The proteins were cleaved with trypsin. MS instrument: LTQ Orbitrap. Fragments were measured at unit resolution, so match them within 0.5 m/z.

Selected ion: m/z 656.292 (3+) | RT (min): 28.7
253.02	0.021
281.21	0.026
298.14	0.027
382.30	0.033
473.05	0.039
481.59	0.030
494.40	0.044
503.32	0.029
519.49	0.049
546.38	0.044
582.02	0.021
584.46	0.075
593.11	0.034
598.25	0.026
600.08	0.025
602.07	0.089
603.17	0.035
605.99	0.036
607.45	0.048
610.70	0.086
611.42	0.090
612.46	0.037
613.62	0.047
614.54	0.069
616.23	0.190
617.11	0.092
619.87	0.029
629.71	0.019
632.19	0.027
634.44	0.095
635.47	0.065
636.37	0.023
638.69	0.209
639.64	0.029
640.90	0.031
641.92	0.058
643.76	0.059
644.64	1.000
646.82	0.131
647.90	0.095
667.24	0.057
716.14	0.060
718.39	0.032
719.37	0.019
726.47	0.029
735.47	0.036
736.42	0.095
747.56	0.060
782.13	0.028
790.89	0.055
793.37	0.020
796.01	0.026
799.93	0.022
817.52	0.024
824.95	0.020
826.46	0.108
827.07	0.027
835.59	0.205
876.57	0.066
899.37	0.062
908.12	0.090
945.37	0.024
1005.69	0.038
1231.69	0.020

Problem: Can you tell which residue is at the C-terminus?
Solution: K, lysine.

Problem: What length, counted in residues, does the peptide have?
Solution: Peptide length = 17 residues.

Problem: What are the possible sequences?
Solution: C[Carbamidomethyl]HAEHTPEEEIDHTGAK[Label:13C(6)]
Chance of being right: 0.99

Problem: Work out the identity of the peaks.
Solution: y15++ at 835.59; y11++ at 616.23; y15-H2O++ at 826.46; y6 at 634.44; b6 at 736.42; b16++ at 908.12; b10-H2O++ at 602.07; b10++ at 610.70; y8 at 876.57; y7 at 747.56; y5 at 519.49; b9++ at 546.38; y9 at 1005.69; y13++ at 735.47; y4 at 382.30; b6-H2O at 718.39; y9++ at 503.32; b2 at 298.14; y14++ at 799.93; y11 at 1231.69; b6-H2O 13C at 719.37

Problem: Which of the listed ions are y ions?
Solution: y4, y5, y6, y7, y8, y9, y11, y13, y14 and y15.

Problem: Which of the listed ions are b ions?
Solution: b2, b6, b9, b10 and b16.

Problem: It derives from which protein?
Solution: Heat shock 70 kDa protein 4L (Hspa4l, P48722), residues 540 to 556.